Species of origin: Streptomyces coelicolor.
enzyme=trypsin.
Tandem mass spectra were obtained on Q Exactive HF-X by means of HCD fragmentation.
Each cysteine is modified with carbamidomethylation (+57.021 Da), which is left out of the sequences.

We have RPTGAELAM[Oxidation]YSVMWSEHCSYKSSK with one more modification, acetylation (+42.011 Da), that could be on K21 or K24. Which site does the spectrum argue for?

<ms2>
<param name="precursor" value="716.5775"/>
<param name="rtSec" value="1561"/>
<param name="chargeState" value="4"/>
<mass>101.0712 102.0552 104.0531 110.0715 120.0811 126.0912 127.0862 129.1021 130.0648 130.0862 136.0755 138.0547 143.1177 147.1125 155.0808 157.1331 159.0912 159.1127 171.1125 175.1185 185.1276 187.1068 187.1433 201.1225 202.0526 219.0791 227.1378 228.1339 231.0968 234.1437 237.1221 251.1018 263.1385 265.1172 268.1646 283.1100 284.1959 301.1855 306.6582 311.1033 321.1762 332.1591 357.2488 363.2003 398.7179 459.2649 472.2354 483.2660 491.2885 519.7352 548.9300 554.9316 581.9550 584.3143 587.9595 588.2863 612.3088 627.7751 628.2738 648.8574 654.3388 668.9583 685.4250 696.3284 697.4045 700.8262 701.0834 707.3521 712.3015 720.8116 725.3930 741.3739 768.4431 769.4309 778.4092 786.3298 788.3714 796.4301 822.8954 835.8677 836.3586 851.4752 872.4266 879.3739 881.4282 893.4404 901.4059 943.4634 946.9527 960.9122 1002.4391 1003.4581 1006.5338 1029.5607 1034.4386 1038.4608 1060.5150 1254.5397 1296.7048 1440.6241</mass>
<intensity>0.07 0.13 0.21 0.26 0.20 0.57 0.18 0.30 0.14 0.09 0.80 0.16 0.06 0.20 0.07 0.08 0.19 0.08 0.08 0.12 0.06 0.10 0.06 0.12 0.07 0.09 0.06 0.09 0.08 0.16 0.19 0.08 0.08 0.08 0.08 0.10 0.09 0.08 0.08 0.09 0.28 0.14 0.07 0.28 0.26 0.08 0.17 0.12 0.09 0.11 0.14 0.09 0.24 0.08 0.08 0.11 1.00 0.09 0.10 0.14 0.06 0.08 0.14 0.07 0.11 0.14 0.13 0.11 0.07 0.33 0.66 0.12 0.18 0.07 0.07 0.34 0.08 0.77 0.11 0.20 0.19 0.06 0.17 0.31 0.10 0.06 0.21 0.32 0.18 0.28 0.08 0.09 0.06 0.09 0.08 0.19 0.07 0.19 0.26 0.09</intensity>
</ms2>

Site: K21. Peptide: RPTGAELAM[Oxidation]YSVMWSEHCSYK[Acetyl]SSK. Agreement with y1+ at 147.1125, y2+ at 234.1437 and y3+ at 321.1762 is found for K21 but not for K24.

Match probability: 99%
Matched peaks: 102.0552 -> E immonium | 104.0531 -> M immonium | 110.0715 -> H immonium | 126.0912 -> K(ac)-NH3 immonium | 129.1021 -> y1-H2O+ | 130.0862 -> y1-NH3+ | 136.0755 -> Y immonium | 143.1177 -> K(ac) immonium | 147.1125 -> y1+ | 157.1331 -> internal LA-CO | 159.0912 -> W immonium | 159.1127 -> internal SV-CO | 185.1276 -> internal LA | 187.1068 -> internal SV | 219.0791 -> internal AM[Oxidation] | 234.1437 -> y2+ | 251.1018 -> internal YS | 283.1100 -> internal M[Oxidation]Y-CO | 306.6582 -> b6++ | 311.1033 -> internal M[Oxidation]Y | 321.1762 -> y3+ | 363.2003 -> b7++ | 398.7179 -> b8++ | 472.2354 -> b9++ | 483.2660 -> b5+ | 519.7352 -> y8++ | 584.3143 -> a6+ | 612.3088 -> b6+ | 627.7751 -> y10++ | 628.2738 -> y10++ M+1 | 654.3388 -> y5+ | 712.3015 -> y11-NH3++ | 720.8116 -> y11++ | 725.3930 -> b7+ | 741.3739 -> y6+ | 786.3298 -> y12++ | 796.4301 -> b8+ | 835.8677 -> y13++ | 879.3739 -> y14++ | 901.4059 -> y7+ | 943.4634 -> b9+ | 960.9122 -> y15++ | 1002.4391 -> y16-CH4SO++ | 1034.4386 -> y16++ | 1038.4608 -> y8+ | 1254.5397 -> y10+ | 1440.6241 -> y11+